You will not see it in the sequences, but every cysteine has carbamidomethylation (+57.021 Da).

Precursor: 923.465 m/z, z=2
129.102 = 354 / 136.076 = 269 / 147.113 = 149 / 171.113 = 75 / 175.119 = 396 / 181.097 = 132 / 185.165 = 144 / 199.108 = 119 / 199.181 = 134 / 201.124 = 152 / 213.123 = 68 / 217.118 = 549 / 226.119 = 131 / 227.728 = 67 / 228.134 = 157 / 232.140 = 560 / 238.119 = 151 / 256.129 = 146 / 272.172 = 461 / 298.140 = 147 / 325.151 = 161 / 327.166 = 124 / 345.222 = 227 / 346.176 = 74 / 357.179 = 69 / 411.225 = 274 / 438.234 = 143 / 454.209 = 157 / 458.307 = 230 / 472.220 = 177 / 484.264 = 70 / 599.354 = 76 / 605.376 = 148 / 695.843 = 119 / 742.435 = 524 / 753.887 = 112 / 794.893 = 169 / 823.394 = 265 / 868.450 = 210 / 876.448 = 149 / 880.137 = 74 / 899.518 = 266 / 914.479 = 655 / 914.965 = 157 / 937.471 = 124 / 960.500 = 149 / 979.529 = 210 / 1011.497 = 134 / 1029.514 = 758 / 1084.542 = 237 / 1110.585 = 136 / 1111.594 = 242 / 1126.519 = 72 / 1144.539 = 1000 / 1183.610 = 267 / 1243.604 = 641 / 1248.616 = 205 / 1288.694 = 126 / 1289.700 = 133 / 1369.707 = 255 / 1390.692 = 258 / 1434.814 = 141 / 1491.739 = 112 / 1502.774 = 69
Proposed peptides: {"LSGPTFVDN[+0.9840]GDHFLIGR": "99%"}
Elemental formula: C83H124N22O26
Monoisotopic mass: 1844.9057 Da
Matched intensity: 51%
Bonds covered: 14 of 16
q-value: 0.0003
Protein: FHA domain protein (MXAN_3201, Q1D7H1)
Organism: Myxococcus xanthus
Measured neutral mass: 1844.915 Da
Order not fixed by the main ion series: L1-S2, G10-D11
Ion assignments:
171.11	int. IG
175.12	y_1
181.10	int. PT-H2O
199.11	int. PT
201.12	b_2
232.14	y_2
238.12	int. GPT-H2O
256.13	int. GPT
345.22	y_3
346.18	int. PTF
438.23	b_5-H2O
458.31	y_4
605.38	y_5
695.84	y_12 2+
742.44	y_6
794.89	y_14 2+
823.39	y_15 2+
914.48	y_8
1011.50	y_9-H2O
1029.51	y_9
1126.52	y_10-H2O
1144.54	y_10
1243.60	y_11
1390.69	y_12
1491.74	y_13

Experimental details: Biological source: Myxococcus xanthus DK 1622. Sample details: strain: DK1622 derivative. Proteolysis: trypsin. These spectra were measured on Q Exactive.